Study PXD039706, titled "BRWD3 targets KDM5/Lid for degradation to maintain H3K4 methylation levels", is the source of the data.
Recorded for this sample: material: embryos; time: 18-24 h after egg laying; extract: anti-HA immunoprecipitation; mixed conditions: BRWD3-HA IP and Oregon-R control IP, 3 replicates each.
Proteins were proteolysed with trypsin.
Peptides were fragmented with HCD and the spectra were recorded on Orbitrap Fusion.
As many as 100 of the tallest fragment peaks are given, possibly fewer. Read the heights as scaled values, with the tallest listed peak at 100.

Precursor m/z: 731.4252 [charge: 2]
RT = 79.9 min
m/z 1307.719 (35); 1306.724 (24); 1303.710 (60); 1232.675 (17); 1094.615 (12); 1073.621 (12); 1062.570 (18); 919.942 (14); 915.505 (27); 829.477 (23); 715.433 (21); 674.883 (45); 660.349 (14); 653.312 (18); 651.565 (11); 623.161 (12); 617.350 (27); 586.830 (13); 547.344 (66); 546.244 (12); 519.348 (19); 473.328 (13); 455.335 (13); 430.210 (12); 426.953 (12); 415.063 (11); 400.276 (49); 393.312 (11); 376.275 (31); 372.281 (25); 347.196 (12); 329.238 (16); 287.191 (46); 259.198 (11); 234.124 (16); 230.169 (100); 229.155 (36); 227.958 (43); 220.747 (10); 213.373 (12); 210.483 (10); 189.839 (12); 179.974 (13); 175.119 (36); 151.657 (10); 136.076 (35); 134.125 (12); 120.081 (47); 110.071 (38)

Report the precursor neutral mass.
1460.836 Da = 2 × (m/z − 1.00728).

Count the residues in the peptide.
11 residues long.

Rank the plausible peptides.
* [+229.1629]-GLFPANFTRPI - 99%

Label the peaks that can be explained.
Imm-F	120.081
y2	229.155
tag ion	230.169
a1	259.198
b1	287.191
a2	372.281
b2	400.276
int FPAN	430.210
a3	519.348
b3	547.344
b9(2+)	617.350
b5	715.433
b6	829.477
y8	915.505
y9	1062.570

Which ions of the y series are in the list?
y2, y8 and y9.

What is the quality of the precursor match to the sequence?
Theoretical m/z 731.4244; mass error +1.1 ppm.